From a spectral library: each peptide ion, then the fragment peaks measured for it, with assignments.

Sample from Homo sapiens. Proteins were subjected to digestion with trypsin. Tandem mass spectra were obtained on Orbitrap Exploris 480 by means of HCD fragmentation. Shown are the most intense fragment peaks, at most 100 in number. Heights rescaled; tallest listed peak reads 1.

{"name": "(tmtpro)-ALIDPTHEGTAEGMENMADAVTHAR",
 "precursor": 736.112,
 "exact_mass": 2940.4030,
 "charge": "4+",
 "peakList": [[110.071, 0.153, "immonium H"], [112.087, 0.017, "immonium R-NH3"], [120.081, 0.036], [136.062, 0.019], [136.076, 0.055], [152.057, 0.035], [158.092, 0.019, "y1-NH3"], [173.149, 0.036], [175.119, 0.142, "y1"], [213.087, 0.017], [227.103, 0.021], [229.118, 0.024], [230.170, 0.361], [239.114, 0.028], [244.093, 0.019], [246.156, 0.024, "y2"], [248.194, 0.026], [287.134, 0.018], [296.205, 0.046], [300.155, 0.033], [305.214, 0.176, "whole tag"], [323.225, 0.054], [328.223, 0.018], [376.251, 0.046, "b1"], [383.214, 0.025, "y3"], [388.287, 0.028], [390.303, 0.016], [406.262, 0.082], [409.288, 0.036], [418.298, 0.032], [434.257, 0.429], [451.320, 0.116], [452.283, 0.022], [468.277, 0.043], [474.250, 0.017], [484.262, 0.072, "y4"], [489.335, 0.058, "b2"], [491.278, 0.302], [506.238, 0.019], [507.775, 0.021], [508.239, 0.050], [510.334, 0.045], [516.781, 0.017], [526.805, 0.017, "b7++"], [546.321, 0.025], [565.366, 0.019], [581.361, 0.021], [583.331, 0.053, "y5"], [591.327, 0.045, "b8++"], [594.324, 0.379], [602.419, 0.026, "b3"], [614.383, 0.018], [619.838, 0.029, "b9++"], [621.336, 0.024], [622.318, 0.938], [634.372, 0.019], [654.368, 0.114, "y6"], [661.355, 0.045, "b10-H2O++"], [670.366, 0.036, "b10++"], [687.393, 0.022], [691.340, 0.282], [692.373, 0.034], [693.354, 0.020], [696.874, 0.030, "b11-H2O++"], [704.391, 0.092], [705.880, 0.033, "b11++"], [708.367, 1.000], [710.426, 0.018], [717.446, 0.193, "b4"], [718.350, 0.027], [719.328, 0.033], [733.435, 0.019], [769.394, 0.120, "y7"], [789.906, 0.021, "b13-H2O++"], [798.912, 0.118, "b13++"], [823.353, 0.016], [840.431, 0.112, "y8"], [848.468, 0.020], [850.415, 0.028], [856.488, 0.027], [864.431, 0.020, "b14++"], [880.381, 0.020], [915.545, 0.037, "b6"], [928.951, 0.027, "b15++"], [937.460, 0.019], [971.475, 0.027, "y9"], [985.981, 0.016, "b16++"], [986.477, 0.027, "b16++ isotope"], [1025.102, 0.018], [1025.608, 0.033], [1026.108, 0.051], [1085.515, 0.024, "y10"], [1250.655, 0.017], [1251.650, 0.032], [1252.658, 0.037], [1253.656, 0.042], [1313.745, 0.029], [1314.750, 0.047], [1315.755, 0.070], [1892.076, 0.016]]}
Confidence: very likely, 90%